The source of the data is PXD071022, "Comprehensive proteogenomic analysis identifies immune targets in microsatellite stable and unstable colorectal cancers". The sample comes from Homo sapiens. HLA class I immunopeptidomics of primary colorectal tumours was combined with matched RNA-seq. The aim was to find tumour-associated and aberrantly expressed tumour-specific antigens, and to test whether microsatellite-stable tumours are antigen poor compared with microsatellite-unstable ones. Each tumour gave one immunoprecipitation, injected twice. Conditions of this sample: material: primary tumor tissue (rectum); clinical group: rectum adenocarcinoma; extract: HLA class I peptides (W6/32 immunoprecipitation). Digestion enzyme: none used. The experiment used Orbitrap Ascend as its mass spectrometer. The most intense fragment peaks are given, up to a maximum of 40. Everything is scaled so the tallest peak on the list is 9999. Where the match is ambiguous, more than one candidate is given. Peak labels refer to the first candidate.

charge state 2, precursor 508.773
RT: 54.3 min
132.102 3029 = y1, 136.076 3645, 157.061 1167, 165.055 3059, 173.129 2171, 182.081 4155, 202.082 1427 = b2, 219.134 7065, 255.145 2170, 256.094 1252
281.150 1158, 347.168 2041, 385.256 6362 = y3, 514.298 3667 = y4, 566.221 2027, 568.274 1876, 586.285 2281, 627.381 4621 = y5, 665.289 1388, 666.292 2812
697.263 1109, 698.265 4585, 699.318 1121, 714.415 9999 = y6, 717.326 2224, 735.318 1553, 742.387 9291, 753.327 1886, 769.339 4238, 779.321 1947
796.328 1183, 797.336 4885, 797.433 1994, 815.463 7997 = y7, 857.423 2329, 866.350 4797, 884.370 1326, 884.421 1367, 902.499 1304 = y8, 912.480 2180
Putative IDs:
* NSTSIEPRL (confident, 99%)
Modifications: none
Formula: C42H73N13O16
Calculated mass: 1015.5298 Da
Explained intensity: 31%
Bonds covered: 7 of 8
Precursor neutral mass: 1015.531 Da